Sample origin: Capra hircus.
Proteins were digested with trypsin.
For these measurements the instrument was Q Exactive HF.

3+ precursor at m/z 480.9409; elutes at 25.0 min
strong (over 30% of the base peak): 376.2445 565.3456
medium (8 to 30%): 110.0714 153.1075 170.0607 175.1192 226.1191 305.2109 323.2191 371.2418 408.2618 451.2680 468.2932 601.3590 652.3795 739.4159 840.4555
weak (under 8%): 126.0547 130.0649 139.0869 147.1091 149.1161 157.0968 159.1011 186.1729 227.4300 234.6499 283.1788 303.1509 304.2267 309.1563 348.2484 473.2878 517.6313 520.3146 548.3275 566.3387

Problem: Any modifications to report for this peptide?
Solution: Yes (an iTRAQ 8-plex tag on the N-terminus).

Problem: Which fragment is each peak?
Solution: 175.12 is y1 | 226.12 is internal-PQ | 234.65 is y4(2+) | 283.18 is y5(2+) | 305.21 is whole tag | 348.25 is a1 | 371.24 is y3 | 376.24 is b1 | 451.27 is y4-NH3 | 468.29 is y4 | 548.33 is y5-NH3 | 565.35 is y5 | 601.36 is b3 | 652.38 is y6 | 739.42 is y7 | 840.46 is y8

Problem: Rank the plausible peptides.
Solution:
1) (+304.21)-APQTSSPPPVR (99%)

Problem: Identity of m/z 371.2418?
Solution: It is y3 at m/z 371.2418: the last 3 residues (PVR), charge 1+.

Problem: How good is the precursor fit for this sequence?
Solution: The theoretical m/z is 480.9419, which gives an error of -2.1 ppm.

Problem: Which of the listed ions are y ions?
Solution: y1, y3, y4, y5, y6, y7 and y8.